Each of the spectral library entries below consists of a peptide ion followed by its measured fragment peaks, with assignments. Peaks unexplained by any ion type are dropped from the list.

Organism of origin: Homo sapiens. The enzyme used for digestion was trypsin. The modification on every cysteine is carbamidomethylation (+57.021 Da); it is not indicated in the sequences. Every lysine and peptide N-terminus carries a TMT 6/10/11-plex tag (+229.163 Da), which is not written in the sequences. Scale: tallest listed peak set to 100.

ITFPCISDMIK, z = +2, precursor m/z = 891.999
<peaks>
mz=120.081 | I=1 | assignment=imm F
mz=133.043 | I=1 | assignment=imm C(cam)
mz=230.096 | I=4 | assignment=int PC-CO
mz=230.170 | I=100 | assignment=intact tag
mz=258.091 | I=14 | assignment=int PC
mz=315.259 | I=39 | assignment=a1
mz=343.254 | I=40 | assignment=b1
mz=371.174 | I=7 | assignment=int PCI
mz=376.276 | I=37 | assignment=y1
mz=416.308 | I=5 | assignment=a2
mz=426.292 | I=8 | assignment=b2-H2O
mz=444.302 | I=49 | assignment=b2
mz=458.207 | I=2 | assignment=int PCIS
mz=489.360 | I=12 | assignment=y2
mz=563.374 | I=23 | assignment=a3
mz=573.236 | I=8 | assignment=int PCISD
mz=573.354 | I=10 | assignment=b3-H2O
mz=591.370 | I=24 | assignment=b3
mz=620.400 | I=33 | assignment=y3
mz=704.275 | I=2 | assignment=int PCISDM
mz=735.428 | I=7 | assignment=y4
mz=820.454 | I=6 | assignment=a5
mz=822.459 | I=17 | assignment=y5
mz=848.447 | I=8 | assignment=b5
mz=933.542 | I=2 | assignment=a6
mz=935.540 | I=8 | assignment=y6
mz=961.531 | I=5 | assignment=b6
mz=1095.574 | I=4 | assignment=y7
mz=1163.596 | I=12 | assignment=b8
mz=1192.625 | I=31 | assignment=y8
mz=1440.754 | I=9 | assignment=y10
</peaks>
Confidence: 99%

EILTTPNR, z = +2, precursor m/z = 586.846
<peaks>
mz=112.087 | I=17 | assignment=imm R-NH3
mz=158.092 | I=20 | assignment=y1-NH3
mz=171.112 | I=6 | assignment=int TP-CO
mz=175.119 | I=88 | assignment=y1
mz=181.097 | I=19 | assignment=int TP-H2O
mz=199.108 | I=9 | assignment=int TP
mz=212.103 | I=28 | assignment=int PN
mz=230.170 | I=100 | assignment=intact tag
mz=272.135 | I=25 | assignment=y2-NH3
mz=331.218 | I=31 | assignment=a1
mz=359.213 | I=93 | assignment=b1
mz=369.188 | I=66 | assignment=y3-NH3
mz=386.213 | I=25 | assignment=y3
mz=444.302 | I=17 | assignment=a2
mz=470.233 | I=9 | assignment=y4-NH3
mz=472.297 | I=73 | assignment=b2
mz=487.262 | I=10 | assignment=y4
mz=557.387 | I=11 | assignment=a3
mz=658.436 | I=6 | assignment=a4
mz=668.418 | I=31 | assignment=b4-H2O
mz=686.426 | I=51 | assignment=b4
mz=701.395 | I=30 | assignment=y6
mz=759.479 | I=9 | assignment=a5
mz=769.467 | I=25 | assignment=b5-H2O
mz=787.477 | I=32 | assignment=b5
mz=814.478 | I=35 | assignment=y7
</peaks>
Confidence: 90%